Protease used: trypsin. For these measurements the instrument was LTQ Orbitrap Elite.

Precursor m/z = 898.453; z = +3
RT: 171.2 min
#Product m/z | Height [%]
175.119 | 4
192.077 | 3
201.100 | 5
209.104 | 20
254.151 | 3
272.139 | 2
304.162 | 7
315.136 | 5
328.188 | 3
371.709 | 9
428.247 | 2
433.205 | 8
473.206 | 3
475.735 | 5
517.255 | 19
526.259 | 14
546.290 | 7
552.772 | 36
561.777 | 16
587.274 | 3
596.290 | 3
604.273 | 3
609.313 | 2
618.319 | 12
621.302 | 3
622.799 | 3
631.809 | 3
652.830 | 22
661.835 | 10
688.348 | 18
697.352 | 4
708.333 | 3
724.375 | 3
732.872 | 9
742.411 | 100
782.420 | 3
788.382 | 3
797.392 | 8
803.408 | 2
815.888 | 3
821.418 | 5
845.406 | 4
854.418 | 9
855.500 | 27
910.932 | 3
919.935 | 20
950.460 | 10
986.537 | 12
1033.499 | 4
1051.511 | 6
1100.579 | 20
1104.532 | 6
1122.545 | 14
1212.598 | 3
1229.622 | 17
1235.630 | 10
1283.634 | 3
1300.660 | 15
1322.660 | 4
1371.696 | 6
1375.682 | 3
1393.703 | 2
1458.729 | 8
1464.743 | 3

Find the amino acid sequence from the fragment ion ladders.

The precursor ion (m/z 898.453, charge 3+) has a neutral mass of 2692.337 Da.

y series, read from the C-terminus, beginning at water plus a proton (19.018):
y1 175.119: +156.101 = R
y2 304.162: +129.043 = E
y3 433.205: +129.043 = E
y4 546.290: +113.085 = L/I
y6 742.411: +196.121 = a gap that fits P + V (order open)
y7 855.500: +113.089 = L/I
y8 986.537: +131.037 = M
y9 1100.579: +114.042 = N
y10 1229.622: +129.043 = E
y11 1300.660: +71.038 = A
y12 1371.696: +71.036 = A
y13 1458.729: +87.033 = S
MH+ exceeds the last y ion by 1234.62, corresponding to a gap, not read here

Here is the b series, read from the N-terminus and starting from a proton (1.007):
b2 209.104: +208.097 = a gap that fits A + H (order open)
b ion 621.302: +412.198 = a gap, not read here
b ion 708.333: +87.031 = S
b ion 821.418: +113.085 = L/I
b ion 950.460: +129.042 = E
b ion 1051.511: +101.051 = T
b ion 1122.545: +71.034 = A
b ion 1235.630: +113.085 = L/I
b ion 1322.660: +87.030 = S
b ion 1393.703: +71.043 = A
b ion 1464.743: +71.040 = A

Result: (208.097 Da)(412.198 Da)SLETALSAAENML(196.121 Da)LEER, incomplete where a mass is shown. I and L are not distinguished.

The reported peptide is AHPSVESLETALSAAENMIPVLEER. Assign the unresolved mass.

208.097 = AH (calculated 208.096)
412.198 = PSVE (calculated 412.196)
196.121 = PV (calculated 196.121)
The peptide's calculated mass is 2692.338 Da.

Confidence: 99%
Assignments: y1 at 175.119; b2 at 209.104; y2 at 304.162; y6^2 at 371.709; y7^2 at 428.247; y3 at 433.205; b9^2 at 475.735; b10-H2O^2 at 517.255; b10^2 at 526.259; y4 at 546.290; b11-H2O^2 at 552.772; b11^2 at 561.777; b12-H2O^2 at 609.313; b12^2 at 618.319; b6 at 621.302; b13-H2O^2 at 652.830; b13^2 at 661.835; b14-H2O^2 at 688.348; b14^2 at 697.352; b7 at 708.333; b15^2 at 732.872; y6 at 742.411; b16-H2O^2 at 788.382; b16^2 at 797.392; b8-H2O at 803.408; b8 at 821.418; b17-H2O^2 at 845.406; b17^2 at 854.418; y7 at 855.500; b18-H2O^2 at 910.932; b18^2 at 919.935; b9 at 950.460; y8 at 986.537; b10-H2O at 1033.499; b10 at 1051.511; y9 at 1100.579; b11-H2O at 1104.532; b11 at 1122.545; y10-NH3 at 1212.598; y10 at 1229.622; b12 at 1235.630; y11-NH3 at 1283.634; y11 at 1300.660; b13 at 1322.660; y12 at 1371.696; b14-H2O at 1375.682; b14 at 1393.703; y13 at 1458.729; b15 at 1464.743